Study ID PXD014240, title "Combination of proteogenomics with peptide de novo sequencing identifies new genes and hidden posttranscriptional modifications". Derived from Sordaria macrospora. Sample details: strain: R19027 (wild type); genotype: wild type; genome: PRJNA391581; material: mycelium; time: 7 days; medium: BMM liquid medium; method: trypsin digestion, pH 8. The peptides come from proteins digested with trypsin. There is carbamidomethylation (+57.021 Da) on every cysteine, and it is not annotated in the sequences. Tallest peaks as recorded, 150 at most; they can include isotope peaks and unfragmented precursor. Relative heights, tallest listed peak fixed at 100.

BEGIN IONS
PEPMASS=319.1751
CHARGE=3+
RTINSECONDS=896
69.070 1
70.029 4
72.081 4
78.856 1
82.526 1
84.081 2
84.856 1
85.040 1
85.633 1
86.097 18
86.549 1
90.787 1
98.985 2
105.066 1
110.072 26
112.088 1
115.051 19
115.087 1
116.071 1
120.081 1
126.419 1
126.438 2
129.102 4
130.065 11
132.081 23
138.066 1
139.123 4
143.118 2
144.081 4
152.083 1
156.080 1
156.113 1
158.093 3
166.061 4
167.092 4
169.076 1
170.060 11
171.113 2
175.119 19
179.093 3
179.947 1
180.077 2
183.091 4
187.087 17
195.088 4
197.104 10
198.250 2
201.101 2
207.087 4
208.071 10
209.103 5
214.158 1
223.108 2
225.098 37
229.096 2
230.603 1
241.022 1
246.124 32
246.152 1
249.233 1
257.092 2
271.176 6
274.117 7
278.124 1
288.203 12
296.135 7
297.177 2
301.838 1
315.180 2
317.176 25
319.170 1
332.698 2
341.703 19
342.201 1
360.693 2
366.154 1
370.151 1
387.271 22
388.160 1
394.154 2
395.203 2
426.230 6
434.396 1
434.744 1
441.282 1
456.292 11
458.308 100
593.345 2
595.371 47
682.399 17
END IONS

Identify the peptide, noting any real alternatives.
SWSHAVLR (confidence 99%)

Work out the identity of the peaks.
m/z 72.081: V immonium
m/z 86.097: L/I immonium
m/z 110.072: H immonium
m/z 112.088: R-NH3 immonium
m/z 143.118: int. AV-CO
m/z 158.093: y1-NH3
m/z 171.113: int. AV
m/z 175.119: y1
m/z 197.104: int. SH-CO
m/z 207.087: int. SH-H2O
m/z 209.103: int. HA
m/z 225.098: int. SH
m/z 246.124: a2
m/z 271.176: y2-NH3
m/z 274.117: b2
m/z 278.124: int. SHA-H2O
m/z 288.203: y2
m/z 296.135: int. SHA
m/z 332.698: y6-H2O++
m/z 341.703: y6++
m/z 387.271: y3
m/z 395.203: int. SHAV
m/z 426.230: y7-NH3++
m/z 434.744: y7++
m/z 441.282: y4-NH3
m/z 458.308: y4
m/z 595.371: y5
m/z 682.399: y6

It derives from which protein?
Multicopper oxidase (SMACR_02760, A0A8S8ZI09), residues 457 to 464.

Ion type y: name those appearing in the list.
y1, y2, y3, y4, y5, y6 and y7.

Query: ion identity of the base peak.
At m/z 458.308: y4, corresponding to the last 4 residues (AVLR), charge 1+.

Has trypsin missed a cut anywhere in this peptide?
None present.